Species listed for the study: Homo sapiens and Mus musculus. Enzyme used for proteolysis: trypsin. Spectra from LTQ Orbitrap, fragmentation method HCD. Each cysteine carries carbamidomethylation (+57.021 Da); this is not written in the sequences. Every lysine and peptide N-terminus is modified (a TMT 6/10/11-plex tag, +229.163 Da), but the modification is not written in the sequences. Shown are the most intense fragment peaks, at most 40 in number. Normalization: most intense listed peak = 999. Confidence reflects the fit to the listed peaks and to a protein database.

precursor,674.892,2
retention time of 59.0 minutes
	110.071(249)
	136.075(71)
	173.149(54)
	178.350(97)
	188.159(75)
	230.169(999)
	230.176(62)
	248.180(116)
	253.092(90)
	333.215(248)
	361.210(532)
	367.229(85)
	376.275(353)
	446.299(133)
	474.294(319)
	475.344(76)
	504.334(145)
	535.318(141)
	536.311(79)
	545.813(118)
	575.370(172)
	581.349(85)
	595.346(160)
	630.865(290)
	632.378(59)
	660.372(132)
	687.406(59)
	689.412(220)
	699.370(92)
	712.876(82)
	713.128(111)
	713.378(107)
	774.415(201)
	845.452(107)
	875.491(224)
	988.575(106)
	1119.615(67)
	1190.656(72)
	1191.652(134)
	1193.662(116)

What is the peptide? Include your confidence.
MIWNAQK
Estimated confidence: very strong

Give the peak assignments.
y1 = 376.28, y2 = 504.33, y3 = 575.37, y4 = 689.41, y5 = 875.49, y6 = 988.58, b1 = 361.21, b2 = 474.29, b3 = 660.37, b4 = 774.42, b5 = 845.45, a1 = 333.22, a2 = 446.30, a3 = 632.38, intact tag = 230.17